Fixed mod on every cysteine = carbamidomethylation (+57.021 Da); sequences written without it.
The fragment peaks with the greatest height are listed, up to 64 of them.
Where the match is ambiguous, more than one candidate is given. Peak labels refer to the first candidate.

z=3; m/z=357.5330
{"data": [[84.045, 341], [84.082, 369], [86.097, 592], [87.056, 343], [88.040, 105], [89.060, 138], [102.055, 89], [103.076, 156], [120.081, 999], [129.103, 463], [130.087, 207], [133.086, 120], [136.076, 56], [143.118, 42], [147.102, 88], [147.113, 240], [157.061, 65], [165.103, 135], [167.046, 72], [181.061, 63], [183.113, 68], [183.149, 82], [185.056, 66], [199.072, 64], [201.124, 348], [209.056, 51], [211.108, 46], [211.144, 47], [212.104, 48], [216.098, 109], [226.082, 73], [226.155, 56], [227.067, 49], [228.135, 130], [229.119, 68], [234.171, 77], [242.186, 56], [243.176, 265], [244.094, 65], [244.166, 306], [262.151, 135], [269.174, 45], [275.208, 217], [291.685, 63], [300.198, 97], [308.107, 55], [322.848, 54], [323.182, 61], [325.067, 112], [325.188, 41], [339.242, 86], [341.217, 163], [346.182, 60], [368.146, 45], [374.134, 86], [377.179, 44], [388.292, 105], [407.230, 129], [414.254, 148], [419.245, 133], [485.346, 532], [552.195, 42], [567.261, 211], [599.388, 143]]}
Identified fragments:
imm. E-H2O 84.045
imm. K-NH3 84.082
imm. L/I 86.097
a1 87.056
imm. D 88.040
imm. E 102.055
y1-H2O 129.103
y1-NH3 130.087
y1 147.113
a2 216.098
b2-H2O 226.082
b2-NH3 227.067
y4++ 243.176
b2 244.094
y2 275.208
y5-NH3++ 291.685
y5++ 300.198
int. LNP 325.188
int. PLK 339.242
y3 388.292
y7++ 414.254
y4 485.346
y5 599.388
Match: NEDLNPLKK
Assignment confidence: 99%
Also possible: none found
Theoretical neutral mass: 1069.5768 Da | Error: +0.4 ppm | From protein: Small ribosomal subunit protein bS1 (rpsA, P56008) | Neutral mass: 1069.577 Da

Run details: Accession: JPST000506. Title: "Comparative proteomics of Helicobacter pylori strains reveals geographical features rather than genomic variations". Experimental condition: organism: Helicobacter pylori. Proteins were cut into peptides with trypsin.